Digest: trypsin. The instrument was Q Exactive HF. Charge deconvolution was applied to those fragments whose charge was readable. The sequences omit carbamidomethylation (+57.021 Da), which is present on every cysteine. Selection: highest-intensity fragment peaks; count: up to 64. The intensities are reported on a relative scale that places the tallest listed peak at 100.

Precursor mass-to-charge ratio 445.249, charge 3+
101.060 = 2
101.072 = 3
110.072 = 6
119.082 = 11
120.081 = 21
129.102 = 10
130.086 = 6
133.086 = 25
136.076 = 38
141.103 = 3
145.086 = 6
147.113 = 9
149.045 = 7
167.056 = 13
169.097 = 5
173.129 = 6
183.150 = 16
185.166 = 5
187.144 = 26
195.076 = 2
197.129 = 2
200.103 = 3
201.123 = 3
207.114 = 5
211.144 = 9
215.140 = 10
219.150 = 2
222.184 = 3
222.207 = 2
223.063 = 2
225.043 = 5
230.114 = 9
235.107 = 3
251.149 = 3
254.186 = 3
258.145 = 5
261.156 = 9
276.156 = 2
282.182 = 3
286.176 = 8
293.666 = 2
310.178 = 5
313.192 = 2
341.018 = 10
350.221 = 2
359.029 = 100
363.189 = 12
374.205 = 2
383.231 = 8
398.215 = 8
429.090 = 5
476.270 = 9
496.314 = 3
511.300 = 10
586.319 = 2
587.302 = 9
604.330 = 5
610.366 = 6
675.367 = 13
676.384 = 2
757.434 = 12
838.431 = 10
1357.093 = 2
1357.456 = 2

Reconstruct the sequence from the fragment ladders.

With m/z 445.249 and charge 3+, the precursor has a neutral mass of 1332.725 Da.

y ladder as read from the C-terminus, with water plus a proton (19.018) as the base:
y1 147.113: +128.095 = K
y2 276.156: +129.043 = E
y3 363.189: +87.033 = S
y4 476.270: +113.081 = L/I
y5 604.330: +128.060 = Q
y6 675.367: +71.037 = A
y7 838.431: +163.064 = Y
Step from the final y ion to the whole peptide (MH+): 495.30 = an unassigned stretch

b-ion ladder, read starting at the N-terminus, from a single proton (1.007):
b2 215.140: +214.133 = possibly L/I + T
b3 286.176: +71.036 = A
b4 383.231: +97.055 = P
b5 496.314: +113.083 = L/I

Combined: <214.133>APLYAQLSEK. These steps give only the mass of each gap. L stands for leucine or isoleucine, which have the same mass.

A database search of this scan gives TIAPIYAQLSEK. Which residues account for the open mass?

214.133 Da is TI, whose residues add up to 214.132.
Whole peptide: calculated 1332.729 Da, measured 1332.725.

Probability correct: 0.99
Matched peaks: 101.07 [immonium Q]; 129.10 [y1-H2O]; 130.09 [y1-NH3]; 136.08 [immonium Y]; 147.11 [y1]; 187.14 [a2]; 197.13 [b2-H2O]; 215.14 [b2]; 258.15 [y2-H2O]; 276.16 [y2]; 282.18 [int. IAP]; 286.18 [b3]; 293.67 [y5-H2O++]; 363.19 [y3]; 383.23 [b4]; 476.27 [y4]; 496.31 [b5]; 586.32 [y5-H2O]; 587.30 [y5-NH3]; 604.33 [y5]; 675.37 [y6]; 838.43 [y7]